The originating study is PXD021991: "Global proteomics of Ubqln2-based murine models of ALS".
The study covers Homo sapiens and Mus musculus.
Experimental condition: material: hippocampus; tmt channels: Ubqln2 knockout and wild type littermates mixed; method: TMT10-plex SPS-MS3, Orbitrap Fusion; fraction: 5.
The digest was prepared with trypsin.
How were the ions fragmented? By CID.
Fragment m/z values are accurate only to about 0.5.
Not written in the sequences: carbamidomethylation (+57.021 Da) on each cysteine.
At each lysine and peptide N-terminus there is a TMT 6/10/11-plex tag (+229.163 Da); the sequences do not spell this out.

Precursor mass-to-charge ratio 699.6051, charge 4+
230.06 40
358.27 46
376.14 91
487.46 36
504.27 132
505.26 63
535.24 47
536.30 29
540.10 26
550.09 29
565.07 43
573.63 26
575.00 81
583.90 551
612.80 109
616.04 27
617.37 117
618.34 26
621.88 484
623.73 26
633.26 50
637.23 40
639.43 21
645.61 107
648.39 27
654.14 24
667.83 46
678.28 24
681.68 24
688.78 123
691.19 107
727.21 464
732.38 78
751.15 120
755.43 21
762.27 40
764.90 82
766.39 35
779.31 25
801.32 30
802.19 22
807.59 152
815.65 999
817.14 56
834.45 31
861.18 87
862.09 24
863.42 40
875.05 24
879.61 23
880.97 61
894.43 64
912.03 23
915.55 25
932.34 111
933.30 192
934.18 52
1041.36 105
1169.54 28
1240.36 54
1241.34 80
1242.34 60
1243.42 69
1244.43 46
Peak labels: y1 (376.14), y2 (504.27), y3 (617.37), y4 (732.38), y5 (861.18), y8^2 (583.90), b4 (633.26), b7 (933.30), b10 (1243.42), b12^2 (751.15), b13^2 (815.65), b16^3 (645.61), b17^3 (688.78), b18^3 (727.21), b19^3 (764.90), b20^3 (807.59), y6 or b15^2 (932.34), y3+i (618.34), y5+i (862.09), b7+i (934.18), b10+i (1244.43)
Candidate: TQSSGQDGRPQEEPHAEDLQK (very strong, 99%)
Mods: only the fixed ones; Chemical formula: C110[13C]8H189N33[15N]2O43; Calculated mass: 2794.3888 Da; Intensity explained: 62%; Bond coverage: 10 of 20; Source protein: Phosphatidylinositol 4-phosphate 5-kinase type-1 gamma (Pip5k1c, O70161); Location: 552-572; Precursor neutral mass: 2794.391 Da